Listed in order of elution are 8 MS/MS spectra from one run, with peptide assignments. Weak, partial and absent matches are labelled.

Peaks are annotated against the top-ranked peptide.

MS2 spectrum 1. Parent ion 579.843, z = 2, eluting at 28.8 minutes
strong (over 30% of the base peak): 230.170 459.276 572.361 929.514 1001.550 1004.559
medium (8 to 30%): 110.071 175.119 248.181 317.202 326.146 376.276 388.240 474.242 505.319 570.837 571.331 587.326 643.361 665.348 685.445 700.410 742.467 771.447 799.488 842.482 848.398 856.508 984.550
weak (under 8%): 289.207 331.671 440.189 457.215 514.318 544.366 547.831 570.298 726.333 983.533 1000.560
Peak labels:
175.119: y1 +R
474.242: y5
587.326: y6 +L
700.410: y7 +L
771.447: y8 +A
842.482: y9 +A
317.202: b1 +[TMT6plex]-S
388.240: b2 +A
459.276: b3 +A
572.361: b4 +L
685.445: b5 +L
742.467: b6 +G
799.488: b7 +G
856.508: b8 +G
457.215: y5-NH3
570.298: y6-NH3
289.207: a1
544.366: a4
570.837: parent-H2O^2
571.331: parent-NH3^2
230.170: cleaved tag
Interpretation: [TMT6plex]-SAALLGGGQR
Confidence: confident
Elemental formula: C46[13C]4H88N15[15N]O15
Intensity explained: 54%
Measured neutral mass: 1157.671 Da

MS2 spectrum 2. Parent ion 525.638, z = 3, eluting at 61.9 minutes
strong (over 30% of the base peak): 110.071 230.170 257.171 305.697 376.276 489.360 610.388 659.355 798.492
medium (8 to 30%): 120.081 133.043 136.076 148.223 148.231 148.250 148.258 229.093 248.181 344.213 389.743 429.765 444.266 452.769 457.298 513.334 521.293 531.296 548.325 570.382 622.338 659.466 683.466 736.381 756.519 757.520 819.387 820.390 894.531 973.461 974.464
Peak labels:
376.276: y1 +K[TMT6plex]
489.360: y2 +L
659.466: y4 +GL
756.519: y5 +P
444.266: b2 +[TMT6plex]-VD
531.296: b3 +S
659.355: b4 +Q
819.387: b5 +C[Carbamidomethyl]
973.461: b7 +PG
133.043: imm(C(cam))
230.170: cleaved tag
Interpretation: [TMT6plex]-VDSQC[Carbamidomethyl]PGLLK[TMT6plex]
Confidence: confident
Elemental formula: C63[13C]8H121N15[15N]2O20S
Intensity explained: 34%
Measured neutral mass: 1573.892 Da

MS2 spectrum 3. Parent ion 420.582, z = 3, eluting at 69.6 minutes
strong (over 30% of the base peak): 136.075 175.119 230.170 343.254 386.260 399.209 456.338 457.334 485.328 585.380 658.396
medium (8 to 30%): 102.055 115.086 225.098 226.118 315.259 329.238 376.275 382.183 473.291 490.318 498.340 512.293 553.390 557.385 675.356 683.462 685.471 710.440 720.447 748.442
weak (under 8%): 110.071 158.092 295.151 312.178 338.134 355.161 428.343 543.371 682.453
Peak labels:
175.119: y1 +R
312.178: y2 +H
399.209: y3 +S
512.293: y4 +I
675.356: y5 +Y
343.254: b1 +[TMT6plex]-I
456.338: b2 +L
585.380: b3 +E
748.442: b4 +Y
158.092: y1-NH3
295.151: y2-NH3
382.183: y3-NH3
315.259: a1
428.343: a2
557.385: a3
720.447: a4
225.098: internal-SH
102.055: imm(E)
110.071: imm(H)
136.075: imm(Y)
230.170: cleaved tag
Interpretation: [TMT6plex]-ILEYISHR
Confidence: confident
Elemental formula: C55[13C]4H95N14[15N]O15
Intensity explained: 59%
Measured neutral mass: 1258.724 Da

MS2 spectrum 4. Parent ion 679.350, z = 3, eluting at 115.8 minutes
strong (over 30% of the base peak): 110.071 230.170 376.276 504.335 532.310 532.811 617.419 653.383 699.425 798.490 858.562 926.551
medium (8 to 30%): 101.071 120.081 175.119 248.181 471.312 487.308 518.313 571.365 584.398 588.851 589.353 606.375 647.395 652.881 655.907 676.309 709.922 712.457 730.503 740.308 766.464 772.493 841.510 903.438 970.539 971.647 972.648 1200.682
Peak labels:
175.119: y1 +R
740.308: y6
471.312: b2 +[TMT6plex]-QL
584.398: b3 +L
712.457: b4 +Q
970.539: b6 +EE
676.309: y6-CH4SO
903.438: y9-CH4SO
101.071: imm(Q)
230.170: cleaved tag
Interpretation: [TMT6plex]-QLLQEEVGAVGMETM[Oxidation]R
Confidence: possible
Also possible: [TMT6plex]-QLLQEEVGAVGM[Oxidation]ETMR, possible
Measured neutral mass: 2035.028 Da

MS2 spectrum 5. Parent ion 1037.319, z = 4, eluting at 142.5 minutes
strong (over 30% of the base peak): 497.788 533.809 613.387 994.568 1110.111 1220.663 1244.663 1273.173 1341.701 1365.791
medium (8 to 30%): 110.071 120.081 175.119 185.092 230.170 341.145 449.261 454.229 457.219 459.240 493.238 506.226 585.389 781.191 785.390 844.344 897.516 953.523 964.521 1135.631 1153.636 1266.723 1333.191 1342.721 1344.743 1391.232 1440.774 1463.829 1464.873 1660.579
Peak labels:
175.119: y1 +R
897.516: y8
449.261: y8^2
994.568: y9 +P
497.788: y9^2
1220.663: y11 +PE
1110.111: y19^2
1244.663: y22^2 +PGD
1273.173: y23^2 +G
1341.701: y24^2 +H
1391.232: y25^2 +V
1440.774: y26^2 +V
185.092: b2 +[Acetyl]-AA
613.387: b4 +AK[TMT6plex]
953.523: b7 +PEN
533.809: b8^2 +L
1153.636: b9 +S
1266.723: b10 +L
1365.791: b11 +V
1464.873: b12 +V
964.521: b17^2
1333.191: y24-NH3^2
1135.631: b9-H2O
585.389: a4
341.145: internal-PEN
454.229: internal-PENL
110.071: imm(H)
230.170: cleaved tag
Interpretation: [Acetyl]-AAAK[TMT6plex]PENLSLVVHGPGDLRLENYPIPEPGPNEVLLR
Confidence: probable
Elemental formula: C184[13C]4H302N49[15N]O55
Intensity explained: 86%
Measured neutral mass: 4145.247 Da

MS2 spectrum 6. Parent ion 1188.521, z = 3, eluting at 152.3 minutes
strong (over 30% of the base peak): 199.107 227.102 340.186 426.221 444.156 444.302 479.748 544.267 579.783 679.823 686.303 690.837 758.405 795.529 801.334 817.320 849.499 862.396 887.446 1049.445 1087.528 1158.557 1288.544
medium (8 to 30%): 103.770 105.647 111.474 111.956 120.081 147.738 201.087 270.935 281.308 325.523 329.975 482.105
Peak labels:
426.221: y3 +HNR
686.303: y5 +ME
801.334: y6 +D
1049.445: y8 +FT
444.302: b2 +[TMT6plex]-LT
758.405: b5 +PGC[Carbamidomethyl]
887.446: b6 +E
1087.528: b8 +AE
1158.557: b9 +A
1288.544: y10-NH3
444.156: internal-PGC[Carbamidomethyl]E
120.081: imm(F)
Interpretation: [TMT6plex]-LTPGC[Carbamidomethyl]EAEAEAEAM[Oxidation]C[Carbamidomethyl]FFVQQFTDMEHNR
Confidence: probable
Elemental formula: C148[13C]4H228N39[15N]O51S4
Intensity explained: 42%
Measured neutral mass: 3562.541 Da

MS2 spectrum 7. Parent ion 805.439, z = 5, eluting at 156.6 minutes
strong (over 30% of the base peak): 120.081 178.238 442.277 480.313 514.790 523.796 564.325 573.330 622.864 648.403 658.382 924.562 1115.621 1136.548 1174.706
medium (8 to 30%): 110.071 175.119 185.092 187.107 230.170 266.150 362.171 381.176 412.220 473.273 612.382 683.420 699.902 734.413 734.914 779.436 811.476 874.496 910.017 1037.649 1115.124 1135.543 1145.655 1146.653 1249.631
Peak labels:
175.119: y1 +R
442.277: y4 +PVA
612.382: y6 +AV
683.420: y7 +A
811.476: y8 +Q
924.562: y9 +L
1037.649: y10 +I
1174.706: y11 +H
1115.124: y22^2
480.313: b2 +[TMT6plex]-LH
648.403: b4 +PA
874.496: b6 +PE
473.273: b7^2 +A
523.796: b8^2 +T
1145.655: b9 +V
573.330: b9^2
622.864: b10^2 +V
658.382: b11^2 +A
514.790: b8-H2O^2
564.325: b9-H2O^2
699.902: b12-H2O^2
185.092: internal-PS
187.107: internal-SV
266.150: internal-PAP
412.220: internal-PSVQ
110.071: imm(H)
120.081: imm(F)
230.170: cleaved tag
1115.621: y22^2+i
1146.653: b9+i
Interpretation: [TMT6plex]-LHPAPEATVVATC[Carbamidomethyl]AFPSVQAAVDSTVHILQAAVPVAR
Confidence: probable
Elemental formula: C177[13C]4H293N48[15N]O52S
Intensity explained: 82%
Measured neutral mass: 4022.159 Da

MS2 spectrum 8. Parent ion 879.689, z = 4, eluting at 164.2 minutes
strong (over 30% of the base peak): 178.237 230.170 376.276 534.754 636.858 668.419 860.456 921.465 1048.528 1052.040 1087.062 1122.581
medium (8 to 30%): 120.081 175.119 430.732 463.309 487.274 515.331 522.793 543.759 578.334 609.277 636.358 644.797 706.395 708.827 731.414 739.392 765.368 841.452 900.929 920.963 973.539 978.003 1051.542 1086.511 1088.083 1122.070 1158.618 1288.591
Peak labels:
376.276: y1 +K[TMT6plex]
463.309: y2 +S
578.334: y3 +D
706.395: y4 +Q
1048.528: y7 +PNM
739.392: b5
1086.511: b8 +MSE
543.759: b8^2
609.277: b9^2 +M
1288.591: b10 +A
644.797: b10^2
708.827: b11^2 +Q
765.368: b12^2 +I
900.929: b15^2 +AEA
534.754: b8-H2O^2
230.170: cleaved tag
Interpretation: [TMT6plex]-HSADVMSEMAQIAEALLQAGANPNMQDSK[TMT6plex]
Confidence: probable
Elemental formula: C141[13C]8H245N39[15N]2O50S3
Intensity explained: 36%
Measured neutral mass: 3514.727 Da

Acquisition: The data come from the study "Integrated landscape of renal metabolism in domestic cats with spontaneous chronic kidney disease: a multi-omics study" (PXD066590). Organism of origin: Felis catus. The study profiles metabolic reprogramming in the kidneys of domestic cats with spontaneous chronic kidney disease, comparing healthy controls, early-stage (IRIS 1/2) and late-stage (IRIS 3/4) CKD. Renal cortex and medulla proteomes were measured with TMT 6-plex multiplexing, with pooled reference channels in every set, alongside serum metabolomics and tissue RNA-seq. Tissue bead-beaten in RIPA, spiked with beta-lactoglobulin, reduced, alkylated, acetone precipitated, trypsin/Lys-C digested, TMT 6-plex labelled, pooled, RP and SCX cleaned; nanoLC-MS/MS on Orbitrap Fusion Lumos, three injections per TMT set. Sample details: material: kidney medulla. Cleaved with trypsin. Mass spectrometer: Orbitrap Fusion Lumos.